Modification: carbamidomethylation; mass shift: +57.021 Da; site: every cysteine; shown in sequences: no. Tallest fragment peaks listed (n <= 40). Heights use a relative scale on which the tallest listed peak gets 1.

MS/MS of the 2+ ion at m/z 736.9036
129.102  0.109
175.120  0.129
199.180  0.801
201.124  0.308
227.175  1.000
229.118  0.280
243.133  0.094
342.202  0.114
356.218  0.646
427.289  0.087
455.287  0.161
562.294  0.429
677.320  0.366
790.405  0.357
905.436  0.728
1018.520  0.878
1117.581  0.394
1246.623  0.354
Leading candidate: LLEVLDLDSTQAR
ID confidence: 50%
Runners-up: LLEVIDLDSTQAR, probability 50%
Measured neutral mass: 1471.793 Da
Fragment matches, taking the likeliest candidate: y1+ (175.120) | a2+ (199.180) | int(EV-CO) (201.124) | b2+ (227.175) | int(EV) (229.118) | int(LE) (243.133) | int(LEV) (342.202) | b3+ (356.218) | a4+ (427.289) | b4+ (455.287) | y5+ (562.294) | y6+ (677.320) | y7+ (790.405) | y8+ (905.436) | y9+ (1018.520) | y10+ (1117.581) | y11+ (1246.623)

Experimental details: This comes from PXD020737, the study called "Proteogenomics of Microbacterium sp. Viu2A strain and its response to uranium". organism=Microbacterium sp. Conditions of this sample: strain: Viu2A. Enzyme used for proteolysis: trypsin. The mass spectrometer was Q Exactive HF.